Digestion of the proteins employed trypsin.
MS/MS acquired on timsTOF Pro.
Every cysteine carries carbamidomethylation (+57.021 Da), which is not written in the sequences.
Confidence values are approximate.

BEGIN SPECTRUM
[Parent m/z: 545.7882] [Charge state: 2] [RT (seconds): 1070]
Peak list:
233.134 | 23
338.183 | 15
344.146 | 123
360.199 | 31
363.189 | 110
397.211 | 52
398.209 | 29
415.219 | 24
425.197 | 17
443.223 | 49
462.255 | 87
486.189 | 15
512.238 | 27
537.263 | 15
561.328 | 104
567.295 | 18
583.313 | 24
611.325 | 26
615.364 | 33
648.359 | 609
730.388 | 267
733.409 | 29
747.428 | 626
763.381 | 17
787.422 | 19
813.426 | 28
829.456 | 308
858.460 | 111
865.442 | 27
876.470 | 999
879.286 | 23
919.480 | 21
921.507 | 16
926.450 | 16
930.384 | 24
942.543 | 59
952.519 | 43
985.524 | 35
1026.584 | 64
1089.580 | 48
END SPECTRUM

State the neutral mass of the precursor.
It is 1089.562 Da, since (m/z − 1.00728) × 2 gives that value.

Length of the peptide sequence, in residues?
It has 10 residues.

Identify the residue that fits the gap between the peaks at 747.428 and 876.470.
With a residue mass of 129.043, glutamate (E) matches the gap of 129.042.

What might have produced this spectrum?
DVEVSVVSEK (99%)

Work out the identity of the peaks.
y8: 876.470
y7: 747.428
y6: 648.359
b3: 344.146
y8-H2O: 858.460
y3: 363.189
y5: 561.328
y4: 462.255
b5-H2O: 512.238
internal-VEVS: 415.219
b9-H2O: 926.450
Likely co-fragmented peptide: M[Oxidation]LVDNNLVR, 2+, precursor 545.29. Ions: b3 360.199, y5 615.364, y6 730.388, y7 829.456, y8 942.543